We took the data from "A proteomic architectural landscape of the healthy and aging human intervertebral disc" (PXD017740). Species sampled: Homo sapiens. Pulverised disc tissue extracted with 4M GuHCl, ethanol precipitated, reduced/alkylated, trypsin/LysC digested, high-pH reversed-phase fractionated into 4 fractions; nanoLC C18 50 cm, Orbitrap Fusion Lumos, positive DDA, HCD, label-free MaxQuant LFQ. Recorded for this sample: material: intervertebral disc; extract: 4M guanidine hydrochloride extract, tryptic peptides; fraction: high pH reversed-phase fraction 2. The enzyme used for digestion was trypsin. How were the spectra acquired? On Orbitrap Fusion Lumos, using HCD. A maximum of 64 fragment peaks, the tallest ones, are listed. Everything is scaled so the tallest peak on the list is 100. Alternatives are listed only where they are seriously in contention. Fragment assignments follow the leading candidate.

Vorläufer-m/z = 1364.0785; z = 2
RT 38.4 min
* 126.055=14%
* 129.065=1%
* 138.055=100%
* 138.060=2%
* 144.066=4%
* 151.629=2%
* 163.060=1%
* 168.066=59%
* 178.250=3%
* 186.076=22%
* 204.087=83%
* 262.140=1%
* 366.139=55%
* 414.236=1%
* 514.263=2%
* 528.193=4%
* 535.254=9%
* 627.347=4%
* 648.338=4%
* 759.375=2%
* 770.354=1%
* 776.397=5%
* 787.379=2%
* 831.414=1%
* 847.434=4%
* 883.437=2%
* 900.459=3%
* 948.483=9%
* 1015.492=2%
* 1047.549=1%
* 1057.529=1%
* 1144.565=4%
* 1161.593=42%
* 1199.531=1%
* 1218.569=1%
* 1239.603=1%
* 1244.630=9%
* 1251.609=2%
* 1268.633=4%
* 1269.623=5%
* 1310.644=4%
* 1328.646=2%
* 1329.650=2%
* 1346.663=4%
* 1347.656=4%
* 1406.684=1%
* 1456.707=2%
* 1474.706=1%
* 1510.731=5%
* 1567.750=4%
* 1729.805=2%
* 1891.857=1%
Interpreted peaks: 262.140 y2; 535.254 y4; 648.338 y5; 776.397 y6; 847.434 y7; 948.483 y8; 1047.549 y9; 514.263 b5; 627.347 b6; 787.379 b7; 900.459 b8; 1015.492 b9; 759.375 y6-NH3; 770.354 b7-NH3; 883.437 b8-NH3; 138.055 HexNAc fragment oxonium; 144.066 HexNAc fragment oxonium; 168.066 HexNAc-2H2O oxonium; 186.076 HexNAc-H2O oxonium; 204.087 HexNAc oxonium; 366.139 HexHexNAc oxonium; 528.193 Hex2HexNAc oxonium; 1161.593 Y0; 1510.731 Y1+Fuc; 1567.750 Y2; 1729.805 Y3; 1891.857 Y4; 414.236 int. TAQI
Likeliest peptide: N[+1565.5601]VTAQIC[+57.0215]IDK 90%
Elemental formula: C108H183N17O61S; Monoisotopic mass: 2726.1461 Da; Error: -1.3 ppm; Share of listed intensity explained: 85%; Bond coverage: 9 of 9; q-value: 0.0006; Protein match: Collagen alpha-1(VI) chain (COL6A1, P12109); Position in protein: 804-813; Neutral mass: 2726.142 Da; Order not fixed by the main ion series: none